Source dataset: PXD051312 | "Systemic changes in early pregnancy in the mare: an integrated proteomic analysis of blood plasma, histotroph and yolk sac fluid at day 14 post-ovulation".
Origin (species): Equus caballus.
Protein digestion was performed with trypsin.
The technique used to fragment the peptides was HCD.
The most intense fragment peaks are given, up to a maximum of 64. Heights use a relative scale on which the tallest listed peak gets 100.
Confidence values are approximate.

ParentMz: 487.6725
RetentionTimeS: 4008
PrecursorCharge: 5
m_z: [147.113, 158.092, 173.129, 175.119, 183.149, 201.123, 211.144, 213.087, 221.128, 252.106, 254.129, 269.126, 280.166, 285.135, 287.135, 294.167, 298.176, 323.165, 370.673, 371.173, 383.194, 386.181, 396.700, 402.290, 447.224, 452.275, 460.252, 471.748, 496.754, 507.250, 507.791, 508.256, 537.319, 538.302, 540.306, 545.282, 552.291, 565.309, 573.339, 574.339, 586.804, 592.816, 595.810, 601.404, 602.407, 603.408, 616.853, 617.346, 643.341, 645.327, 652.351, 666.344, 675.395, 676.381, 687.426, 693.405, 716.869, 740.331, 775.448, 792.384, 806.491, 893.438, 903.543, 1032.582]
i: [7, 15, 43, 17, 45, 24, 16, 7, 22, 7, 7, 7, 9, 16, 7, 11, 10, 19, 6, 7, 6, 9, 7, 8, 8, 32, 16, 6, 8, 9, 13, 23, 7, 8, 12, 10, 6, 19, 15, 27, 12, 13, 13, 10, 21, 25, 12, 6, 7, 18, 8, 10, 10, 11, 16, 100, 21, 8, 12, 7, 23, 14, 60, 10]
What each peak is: 693.41 y6, 903.54 y8, 173.13 a2, 452.28 y8^2, 201.12 b2, 806.49 y7, 573.34 y10^2, 507.79 y9-H2O^2, 592.82 b11-H2O^2, 616.85 y11^2, 540.31 internal-PLSIE, 676.38 y6-NH3, 298.18 internal-PLS, 545.28 b10^2, 675.40 y6-H2O, 1032.58 y9, 280.17 internal-PLS-H2O, 386.18 internal-TFH, 496.75 b9^2, 537.32 y4, 147.11 y1
Top candidate: VTFHNKGAHPLSIEPIGVRFSK
ID confidence: firm
Not ruled out: n/a
Calculated monoisotopic mass: 2433.3281 Da
Error: -0.8 ppm
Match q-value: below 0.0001
Taxon: Equus caballus
Observed mass: 2433.326 Da
Residues the ladder does not order: V1-T2, F3-H9, G17-V18, R19-S21